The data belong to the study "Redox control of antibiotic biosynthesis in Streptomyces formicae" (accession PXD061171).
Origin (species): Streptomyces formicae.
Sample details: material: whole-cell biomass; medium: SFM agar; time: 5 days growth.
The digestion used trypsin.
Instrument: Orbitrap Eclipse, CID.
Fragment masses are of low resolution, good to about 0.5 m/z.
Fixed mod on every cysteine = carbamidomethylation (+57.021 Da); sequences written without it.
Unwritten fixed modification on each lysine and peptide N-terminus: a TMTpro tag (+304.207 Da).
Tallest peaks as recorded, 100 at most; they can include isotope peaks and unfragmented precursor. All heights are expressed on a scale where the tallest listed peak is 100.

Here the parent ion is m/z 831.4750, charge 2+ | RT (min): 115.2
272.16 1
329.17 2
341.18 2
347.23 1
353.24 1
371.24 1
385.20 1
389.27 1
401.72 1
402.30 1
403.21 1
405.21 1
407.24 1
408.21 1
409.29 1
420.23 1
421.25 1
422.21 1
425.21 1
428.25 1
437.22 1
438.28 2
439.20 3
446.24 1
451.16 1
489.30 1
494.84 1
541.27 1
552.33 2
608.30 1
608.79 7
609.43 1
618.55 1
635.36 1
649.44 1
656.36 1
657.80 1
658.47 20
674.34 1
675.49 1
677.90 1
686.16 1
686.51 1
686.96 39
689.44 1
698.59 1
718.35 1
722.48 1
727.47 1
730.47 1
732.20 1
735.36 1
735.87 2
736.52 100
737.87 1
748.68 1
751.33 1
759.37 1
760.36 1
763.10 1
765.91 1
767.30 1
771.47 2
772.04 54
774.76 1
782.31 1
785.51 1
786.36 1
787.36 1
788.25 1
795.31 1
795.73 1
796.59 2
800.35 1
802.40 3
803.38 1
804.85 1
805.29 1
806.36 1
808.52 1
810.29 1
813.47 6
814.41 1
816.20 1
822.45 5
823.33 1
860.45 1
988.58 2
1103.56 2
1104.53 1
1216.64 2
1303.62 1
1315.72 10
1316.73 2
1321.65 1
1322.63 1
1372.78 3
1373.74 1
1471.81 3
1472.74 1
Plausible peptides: {"AIEALWDLVGVAT": "very likely, 90%"}
PTMs: only the fixed ones
Elemental formula: C71[13C]7H125N15[15N]2O22
Theoretical neutral mass: 1660.9361 Da
Precursor error: -0.4 ppm
Bonds covered: 7 of 12
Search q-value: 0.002
Precursor neutral mass: 1660.935 Da
Termini: one end was not made by the enzyme
Residues whose order the peaks leave open: A1-L5, A12-T13
What each peak is:
802.40 b5+
988.58 b6+
1103.56 b7+
1216.64 b8+
1315.72 b9+
658.47 b9++
1372.78 b10+
1471.81 b11+
329.17 y4-H2O+
822.45 p-H2O++
803.38 b5+ M+1
1104.53 b7+ M+1
1316.73 b9+ M+1
1373.74 b10+ M+1
1472.74 b11+ M+1